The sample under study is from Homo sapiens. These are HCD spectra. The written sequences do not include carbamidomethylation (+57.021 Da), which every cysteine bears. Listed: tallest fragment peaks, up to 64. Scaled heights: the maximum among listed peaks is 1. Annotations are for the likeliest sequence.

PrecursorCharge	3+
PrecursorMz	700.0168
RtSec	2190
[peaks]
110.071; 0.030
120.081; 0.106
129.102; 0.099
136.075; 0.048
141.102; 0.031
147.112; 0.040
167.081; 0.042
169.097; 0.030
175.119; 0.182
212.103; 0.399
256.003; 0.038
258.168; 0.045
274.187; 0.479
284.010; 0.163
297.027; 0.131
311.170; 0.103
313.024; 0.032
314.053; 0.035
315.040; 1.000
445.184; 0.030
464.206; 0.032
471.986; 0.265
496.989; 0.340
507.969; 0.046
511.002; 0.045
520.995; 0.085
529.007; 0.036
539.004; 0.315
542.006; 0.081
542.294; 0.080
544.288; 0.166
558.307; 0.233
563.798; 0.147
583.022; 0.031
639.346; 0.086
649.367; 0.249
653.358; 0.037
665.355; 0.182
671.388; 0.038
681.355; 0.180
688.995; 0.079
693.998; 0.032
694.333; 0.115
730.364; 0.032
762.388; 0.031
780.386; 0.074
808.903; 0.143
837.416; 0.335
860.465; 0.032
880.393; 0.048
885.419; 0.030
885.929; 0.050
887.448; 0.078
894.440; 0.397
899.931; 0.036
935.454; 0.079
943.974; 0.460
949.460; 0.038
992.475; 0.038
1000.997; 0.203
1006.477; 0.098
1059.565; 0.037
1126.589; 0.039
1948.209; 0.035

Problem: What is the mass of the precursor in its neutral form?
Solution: M = (m/z − 1.00728) × 3 = 2097.029 Da.

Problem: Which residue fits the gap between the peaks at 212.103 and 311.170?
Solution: Observed 99.067, residue mass 99.068, matched to valine (V).

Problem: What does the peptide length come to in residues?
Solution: Number of residues: 19.

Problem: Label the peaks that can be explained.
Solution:
y17++: 943.974
b2: 212.103
y16++: 894.440
y15++: 837.416
y18++: 1000.997
y11++: 665.355
y1: 175.119
y9++: 544.288
y14++: 808.903
precursor-NH3+++: 694.333
b3: 311.170
y17-NH3++: 935.454
y13++: 780.386
y16-NH3++: 885.929
immonium Y: 136.075
y18-NH3++: 992.475
precursor-H2O+++: 693.998
y6: 762.388
y16-H2O++: 885.419

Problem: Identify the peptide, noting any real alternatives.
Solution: PNVNGGTELEPVEGNPYRR
Estimated confidence: 99%

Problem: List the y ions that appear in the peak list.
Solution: y1, y6, y9, y11, y13, y14, y15, y16, y17 and y18.